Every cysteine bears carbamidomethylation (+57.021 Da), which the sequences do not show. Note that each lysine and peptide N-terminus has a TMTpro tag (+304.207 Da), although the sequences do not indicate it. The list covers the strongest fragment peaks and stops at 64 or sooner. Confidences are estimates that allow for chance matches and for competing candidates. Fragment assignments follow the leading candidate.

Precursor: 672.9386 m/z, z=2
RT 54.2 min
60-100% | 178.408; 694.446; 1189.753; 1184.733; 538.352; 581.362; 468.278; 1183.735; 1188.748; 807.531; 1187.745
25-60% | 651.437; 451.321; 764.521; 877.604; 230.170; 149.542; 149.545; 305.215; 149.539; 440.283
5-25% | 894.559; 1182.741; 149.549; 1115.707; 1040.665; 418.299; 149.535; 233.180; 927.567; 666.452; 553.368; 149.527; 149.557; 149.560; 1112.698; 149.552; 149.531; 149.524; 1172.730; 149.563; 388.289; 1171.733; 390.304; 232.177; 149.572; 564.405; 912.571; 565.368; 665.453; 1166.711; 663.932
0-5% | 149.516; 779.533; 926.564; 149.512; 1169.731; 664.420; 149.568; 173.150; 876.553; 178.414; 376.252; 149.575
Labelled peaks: 305.22: intact tag, 390.30: a(1), 418.30: b(1), 538.35: y(4), 553.37: a(2), 581.36: b(2), 651.44: y(5), 663.93: precursor-H2O++, 664.42: precursor-NH3++, 666.45: a(3), 694.45: b(3), 764.52: y(6), 779.53: a(4), 807.53: b(4), 927.57: y(7)
Likeliest peptide: IYLLRILH
Confidence in the match: 85%
Also possible: other [15%]
Mods: only the fixed ones
Precursor mass error: +0.9 ppm
Measured neutral mass: 1343.863 Da
Specificity: one end was not made by the enzyme
Residues the ladder does not order: R5-H8

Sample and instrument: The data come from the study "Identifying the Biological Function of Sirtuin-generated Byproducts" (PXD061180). Derived from Homo sapiens. Sample details: strain: HCT116; material: cell lysate; extract: soluble fraction after 48-58 °C heat gradient; multiplexed treatments: water control, O-acetyl-ADP-ribose, ADP-ribose, nicotinamide, NAD, AMP (1 mM each). Proteins were digested with trypsin. Fragmentation was carried out by HCD, with Orbitrap Fusion Lumos as the instrument.